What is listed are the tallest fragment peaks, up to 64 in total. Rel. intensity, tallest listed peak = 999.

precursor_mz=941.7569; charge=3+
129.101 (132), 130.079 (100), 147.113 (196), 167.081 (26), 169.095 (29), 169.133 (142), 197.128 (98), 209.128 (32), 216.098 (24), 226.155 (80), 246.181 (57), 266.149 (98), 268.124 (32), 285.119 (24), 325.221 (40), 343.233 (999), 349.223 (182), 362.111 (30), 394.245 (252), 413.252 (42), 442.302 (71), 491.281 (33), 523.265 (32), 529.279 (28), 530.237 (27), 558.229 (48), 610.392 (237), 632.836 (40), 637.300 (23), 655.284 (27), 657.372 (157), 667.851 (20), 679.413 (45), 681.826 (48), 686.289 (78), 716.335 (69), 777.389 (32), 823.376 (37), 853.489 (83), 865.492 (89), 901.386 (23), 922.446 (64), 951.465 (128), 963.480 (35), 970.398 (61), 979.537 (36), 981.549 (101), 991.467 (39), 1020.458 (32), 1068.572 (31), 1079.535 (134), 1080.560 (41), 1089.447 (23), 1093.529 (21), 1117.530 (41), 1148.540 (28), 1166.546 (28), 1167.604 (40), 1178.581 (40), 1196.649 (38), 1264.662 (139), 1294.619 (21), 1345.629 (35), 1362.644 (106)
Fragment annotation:
  147.113 y1+
  246.181 y2+
  343.233 y3+
  442.302 y4+
  610.392 y6+
  777.389 y7+
  1362.644 y12+
  681.826 y12++
  226.155 b2+
  394.245 b4+
  951.465 b9+
  1079.535 b10+
  1294.619 b12+
  129.101 y1-H2O+
  325.221 y3-H2O+
  679.413 y7-H3PO4+
  865.492 y8-H3PO4+
  979.537 y9-H3PO4+
  1264.662 y12-H3PO4+
  1345.629 y12-NH3+
  632.836 y12-H3PO4++
  716.335 y13-H3PO4++
  209.128 b2-NH3+
  657.372 b7-H3PO4+
  853.489 b9-H3PO4+
  981.549 b10-H3PO4+
  491.281 b10-H3PO4++
  1148.540 b11-H2O+
  1196.649 b12-H3PO4+
  169.133 internal PV-CO
  197.128 internal PV
  216.098 internal QS
  266.149 internal PPA
  362.111 internal PPS(ph)
  558.229 internal PPS(ph)PV
  686.289 internal PPS(ph)PVQ
Putative peptide: KPPAPPS(ph)PVQSQS(ph)PSTNWS(ph)PAVPVK - 95%
Modifications: phosphorylation on S7, phosphorylation on S13 and phosphorylation on S19 | Formula: C117H186N31O44P3 | Precursor error: +0.2 ppm | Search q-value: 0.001 | Source protein: Serine/arginine repetitive matrix protein 1 (SRRM1, Q8IYB3) | Residues: 763-787 | Measured neutral mass: 2822.249 Da | Order not shown by the fragments: K1-P2, P3-A4, P5-V9, S11-Q12, P14-W18, P20-A21

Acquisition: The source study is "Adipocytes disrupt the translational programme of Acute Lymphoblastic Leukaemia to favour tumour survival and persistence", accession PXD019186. Material from Homo sapiens was analysed. Experimental condition: strain: Nalm-6; material: leukaemia cells isolated from co-culture; health: acute lymphoblastic leukaemia; medium: RPMI 1640 with 10% FBS; extract: phosphopeptides (TiO2 enrichment). Digestion was done with trypsin. Note that the instrument was Q Exactive.